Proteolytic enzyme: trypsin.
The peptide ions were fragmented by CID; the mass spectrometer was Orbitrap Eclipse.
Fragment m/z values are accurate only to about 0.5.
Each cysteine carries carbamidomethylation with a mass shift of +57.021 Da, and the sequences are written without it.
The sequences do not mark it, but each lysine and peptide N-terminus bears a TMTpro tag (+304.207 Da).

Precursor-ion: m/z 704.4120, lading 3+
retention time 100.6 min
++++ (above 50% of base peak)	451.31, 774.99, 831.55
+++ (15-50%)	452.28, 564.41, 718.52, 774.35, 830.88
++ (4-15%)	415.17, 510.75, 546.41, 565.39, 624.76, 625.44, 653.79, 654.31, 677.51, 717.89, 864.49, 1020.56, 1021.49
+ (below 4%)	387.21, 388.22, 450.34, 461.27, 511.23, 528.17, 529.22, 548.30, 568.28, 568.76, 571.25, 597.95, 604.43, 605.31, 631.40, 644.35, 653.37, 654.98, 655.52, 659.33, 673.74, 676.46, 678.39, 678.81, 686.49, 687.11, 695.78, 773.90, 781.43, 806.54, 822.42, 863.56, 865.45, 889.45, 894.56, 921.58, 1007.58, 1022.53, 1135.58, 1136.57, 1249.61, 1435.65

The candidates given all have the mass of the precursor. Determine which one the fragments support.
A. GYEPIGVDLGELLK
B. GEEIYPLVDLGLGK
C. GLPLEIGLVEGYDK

A, i.e. GYEPIGVDLGELLK. Count the b and y ions that match: 12 for A, 2 for B and 2 for C.

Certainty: firm, 99%
Assigned peaks:
451.31: y(1)
452.28: y(1) iso1
510.75: b(7)++
564.41: y(2)
565.39: y(2) iso1
568.28: b(8)++
644.35: b(10)-H2O++
653.37: b(10)++
654.31: b(3)
677.51: y(3)
678.39: y(3) iso1
717.89: b(11)++
774.35: b(12)++
830.88: b(13)++
863.56: y(5)
864.49: b(5)
865.45: b(5) iso1
1020.56: b(7)
1021.49: b(7) iso1
1135.58: b(8)
1136.57: b(8) iso1